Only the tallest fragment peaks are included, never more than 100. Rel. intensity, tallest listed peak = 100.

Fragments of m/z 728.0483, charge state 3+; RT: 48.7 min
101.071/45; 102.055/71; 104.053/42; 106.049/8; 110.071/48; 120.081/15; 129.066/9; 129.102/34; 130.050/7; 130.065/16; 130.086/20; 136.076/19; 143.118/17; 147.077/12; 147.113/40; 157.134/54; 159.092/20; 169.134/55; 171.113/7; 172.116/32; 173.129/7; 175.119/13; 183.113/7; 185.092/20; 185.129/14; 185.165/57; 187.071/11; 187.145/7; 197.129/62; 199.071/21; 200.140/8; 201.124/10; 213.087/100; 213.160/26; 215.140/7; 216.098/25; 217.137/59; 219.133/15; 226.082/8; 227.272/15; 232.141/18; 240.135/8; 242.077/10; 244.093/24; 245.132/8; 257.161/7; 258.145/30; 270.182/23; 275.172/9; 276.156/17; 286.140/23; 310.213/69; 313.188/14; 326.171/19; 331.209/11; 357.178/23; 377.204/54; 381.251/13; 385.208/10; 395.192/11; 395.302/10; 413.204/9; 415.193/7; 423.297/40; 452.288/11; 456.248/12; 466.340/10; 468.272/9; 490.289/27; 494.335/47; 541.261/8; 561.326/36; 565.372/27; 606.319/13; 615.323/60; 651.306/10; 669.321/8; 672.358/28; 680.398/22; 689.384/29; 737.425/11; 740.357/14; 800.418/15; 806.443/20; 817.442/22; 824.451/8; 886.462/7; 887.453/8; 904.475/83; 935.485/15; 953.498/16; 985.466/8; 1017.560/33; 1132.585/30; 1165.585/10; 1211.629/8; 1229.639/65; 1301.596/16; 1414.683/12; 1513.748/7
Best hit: PVILAADGSEPDLSQQALTEK, almost certain, 99%
Modified residues: none
Monoisotopic mass: 2181.1165 Da
Matched intensity: 71%
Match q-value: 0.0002
Observed mass: 2181.123 Da
Ions assigned:
101.071: imm Q
102.055: imm E
129.102: y1-H2O
130.086: y1-NH3
147.113: y1
157.134: int. LA-CO
169.134: a2
173.129: int. LS-CO
183.113: int. LS-H2O
185.092: int. PD-CO
185.129: int. LA
185.165: int. VI-CO
187.071: int. AD
187.145: int. LT-CO
197.129: b2
201.124: int. LS
213.087: int. PD
213.160: int. VI
215.140: int. LT
216.098: int. SQ
244.093: int. ADG
258.145: y2-H2O
276.156: y2
310.213: b3
313.188: int. QAL
326.171: int. PDL
377.204: y3
395.302: a4
413.204: int. PDLS
415.193: int. SQQA
423.297: b4
466.340: a5
490.289: y4
494.335: b5
541.261: int. PDLSQ
561.326: y5
565.372: b6
606.319: y11-H2O^2
615.323: y11^2
669.321: int. PDLSQQ
672.358: y6-NH3
680.398: b7
689.384: y6
737.425: b8
800.418: y7-NH3
806.443: b9-H2O
817.442: y7
824.451: b9
886.462: y8-H2O
887.453: y8-NH3
904.475: y8
935.485: b10-H2O
953.498: b10
1017.560: y9
1132.585: y10
1165.585: b12
1211.629: y11-H2O
1229.639: y11

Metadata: The sample was digested using trypsin. Fragmentation = HCD.